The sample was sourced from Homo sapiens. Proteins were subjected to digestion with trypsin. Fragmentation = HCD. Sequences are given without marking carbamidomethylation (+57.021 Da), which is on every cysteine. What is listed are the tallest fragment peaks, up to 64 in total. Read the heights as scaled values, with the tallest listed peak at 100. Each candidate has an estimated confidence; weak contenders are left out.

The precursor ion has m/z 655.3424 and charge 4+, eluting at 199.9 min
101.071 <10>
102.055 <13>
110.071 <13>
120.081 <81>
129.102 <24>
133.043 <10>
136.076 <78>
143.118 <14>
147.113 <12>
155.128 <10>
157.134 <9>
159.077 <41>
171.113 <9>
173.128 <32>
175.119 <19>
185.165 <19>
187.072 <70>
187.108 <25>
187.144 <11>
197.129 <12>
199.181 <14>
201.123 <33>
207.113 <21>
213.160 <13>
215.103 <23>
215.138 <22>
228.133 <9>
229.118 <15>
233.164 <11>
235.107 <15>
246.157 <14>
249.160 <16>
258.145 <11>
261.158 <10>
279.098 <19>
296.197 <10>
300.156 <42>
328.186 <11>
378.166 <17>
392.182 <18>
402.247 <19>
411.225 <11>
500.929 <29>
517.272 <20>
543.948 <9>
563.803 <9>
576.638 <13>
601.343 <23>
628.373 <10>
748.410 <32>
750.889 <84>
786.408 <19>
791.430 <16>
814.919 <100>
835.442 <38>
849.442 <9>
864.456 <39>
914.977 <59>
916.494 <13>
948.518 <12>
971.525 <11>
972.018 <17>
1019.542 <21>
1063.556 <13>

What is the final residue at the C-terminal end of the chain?
R, arginine.

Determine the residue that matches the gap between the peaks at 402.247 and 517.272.
The distance between the peaks is 115.025, which fits the residue mass of asparagine (N) with deamidation, 115.027.

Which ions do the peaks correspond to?
101.071  imm(Q)
110.071  imm(H)
120.081  imm(F)
136.076  imm(Y)
143.118  GL-CO internal
159.077  a2
171.113  GL internal
173.128  TV-CO internal
175.119  y1
185.165  VI-CO internal
187.072  b2
187.108  DV-CO internal
187.144  IT-CO internal
197.129  IT-H2O internal
201.123  TV internal
213.160  VI internal
215.103  DV internal
215.138  IT internal
228.133  VGA internal
258.145  TVG internal
279.098  YD internal
300.156  b3
328.186  DVI internal
378.166  YDV internal
392.182  LYD internal
402.247  y4
500.929  y14(3+)
517.272  y5
576.638  y17(3+)
750.889  y14(2+)
786.408  y15(2+)
814.919  y16(2+)
864.456  y17(2+)
914.977  y18(2+)
971.525  y19(2+)
972.018  y19(2+) isotope

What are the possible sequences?
DALYDVITVGAPAAHFQGFKN(+0.98)GGLR [near certain]